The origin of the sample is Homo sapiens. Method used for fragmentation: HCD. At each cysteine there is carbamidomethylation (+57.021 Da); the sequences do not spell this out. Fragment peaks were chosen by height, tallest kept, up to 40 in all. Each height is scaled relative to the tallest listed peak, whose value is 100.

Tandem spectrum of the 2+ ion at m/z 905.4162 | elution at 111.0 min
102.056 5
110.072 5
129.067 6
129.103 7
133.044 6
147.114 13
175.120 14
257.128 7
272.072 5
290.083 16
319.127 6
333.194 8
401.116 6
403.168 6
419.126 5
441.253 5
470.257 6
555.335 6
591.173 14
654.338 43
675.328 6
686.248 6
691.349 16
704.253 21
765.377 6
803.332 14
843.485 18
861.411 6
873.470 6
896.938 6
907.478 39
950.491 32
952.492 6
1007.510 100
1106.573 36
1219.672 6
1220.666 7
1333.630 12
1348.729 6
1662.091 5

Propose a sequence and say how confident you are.
GDECQ[+0.9840]LVGPAQPSHWK (prob. 0.99)

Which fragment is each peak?
102.056 (E immonium); 110.072 (H immonium); 129.103 (y1-H2O); 133.044 (C(cam) immonium); 147.114 (y1); 272.072 (internal-EC-H2O); 290.083 (internal-EC); 333.194 (y2); 401.116 (internal-ECQ[+0.9840]-H2O); 403.168 (internal-CQ[+0.9840]L); 419.126 (internal-ECQ[+0.9840]); 470.257 (y3); 591.173 (b5); 654.338 (y5); 686.248 (b6-H2O); 704.253 (b6); 765.377 (y6-NH3); 803.332 (b7); 950.491 (y8); 1007.510 (y9); 1106.573 (y10); 1219.672 (y11); 1220.666 (y11+i); 1348.729 (y12)